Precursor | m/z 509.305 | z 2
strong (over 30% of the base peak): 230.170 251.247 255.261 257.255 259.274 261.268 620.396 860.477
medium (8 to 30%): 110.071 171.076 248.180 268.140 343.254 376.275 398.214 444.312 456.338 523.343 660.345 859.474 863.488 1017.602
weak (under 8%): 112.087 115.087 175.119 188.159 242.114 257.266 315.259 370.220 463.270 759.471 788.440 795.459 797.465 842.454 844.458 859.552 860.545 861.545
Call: (+42.01)-AGARPFK(+229.16) [90%]
Molecular formula: C44[13C]4H77N12[15N]O11
Calculated mass: 1016.5970 Da
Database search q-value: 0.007
Neutral mass: 1016.595 Da
Fragment annotation: 112.087: imm R-NH3, 171.076: b(2)+, 230.170: intact tag, 242.114: b(3)+, 370.220: a(4)+, 376.275: y(1)+, 398.214: b(4)+, 523.343: y(2)+, 620.396: y(3)+, 759.471: y(4)-NH3+, 1017.602: parent+

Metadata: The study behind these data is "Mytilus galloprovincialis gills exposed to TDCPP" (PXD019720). The biological source of the sample is Mytilus galloprovincialis. Sample details: run type: fraction series; material: gills; mixed conditions: control, solvent control (acetone) and TDCPP 10 µg/L at 7 and 28 days; extract: high pH reversed-phase peptide fraction; fraction: fraction 6. The digestion used trypsin. Instrument used: LTQ Orbitrap Elite.